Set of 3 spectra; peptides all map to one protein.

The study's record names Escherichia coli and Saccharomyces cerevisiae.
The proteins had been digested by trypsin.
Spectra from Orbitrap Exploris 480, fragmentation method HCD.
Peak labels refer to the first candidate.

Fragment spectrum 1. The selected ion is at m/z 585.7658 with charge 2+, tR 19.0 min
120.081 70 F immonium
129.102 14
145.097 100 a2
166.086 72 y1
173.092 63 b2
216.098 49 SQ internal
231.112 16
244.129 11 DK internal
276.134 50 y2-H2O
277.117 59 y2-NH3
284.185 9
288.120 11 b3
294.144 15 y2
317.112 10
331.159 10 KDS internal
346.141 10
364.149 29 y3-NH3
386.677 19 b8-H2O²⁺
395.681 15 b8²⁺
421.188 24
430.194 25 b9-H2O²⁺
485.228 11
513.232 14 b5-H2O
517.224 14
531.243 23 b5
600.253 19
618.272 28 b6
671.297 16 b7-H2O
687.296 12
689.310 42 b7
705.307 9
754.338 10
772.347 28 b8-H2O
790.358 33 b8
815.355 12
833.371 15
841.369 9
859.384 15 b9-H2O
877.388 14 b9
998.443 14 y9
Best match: TADKDSATSQF
Chance of being right: 99%

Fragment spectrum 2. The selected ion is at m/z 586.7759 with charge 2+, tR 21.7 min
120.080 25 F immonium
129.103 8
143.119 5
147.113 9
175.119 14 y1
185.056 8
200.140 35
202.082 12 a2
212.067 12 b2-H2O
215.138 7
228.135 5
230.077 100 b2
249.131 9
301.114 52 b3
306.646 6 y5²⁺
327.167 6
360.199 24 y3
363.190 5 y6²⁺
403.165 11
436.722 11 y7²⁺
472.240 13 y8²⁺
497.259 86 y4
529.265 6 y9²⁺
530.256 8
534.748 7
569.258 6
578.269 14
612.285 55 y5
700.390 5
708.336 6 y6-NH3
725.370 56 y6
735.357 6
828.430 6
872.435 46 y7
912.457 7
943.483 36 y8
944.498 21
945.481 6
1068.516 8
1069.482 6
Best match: DNAFLDHGQR
Chance of being right: 99%

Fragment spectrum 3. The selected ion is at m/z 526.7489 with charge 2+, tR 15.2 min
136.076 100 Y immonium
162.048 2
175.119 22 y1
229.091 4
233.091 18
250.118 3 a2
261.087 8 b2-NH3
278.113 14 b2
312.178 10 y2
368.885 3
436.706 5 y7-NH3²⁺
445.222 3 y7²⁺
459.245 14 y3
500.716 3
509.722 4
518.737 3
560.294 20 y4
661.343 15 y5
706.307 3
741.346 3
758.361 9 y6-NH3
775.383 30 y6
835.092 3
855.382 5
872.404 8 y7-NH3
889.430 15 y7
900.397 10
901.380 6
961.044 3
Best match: YNNTTFHR
Chance of being right: 99%

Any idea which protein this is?
Peptidyl-prolyl cis-trans isomerase A (ppiA, P0AFL5, Escherichia coli).

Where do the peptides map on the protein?
YNNTTFHR (65-72), TADKDSATSQF (117-127), DNAFLDHGQR (133-142).

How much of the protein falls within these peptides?
15%, that is 29 of 190 residues.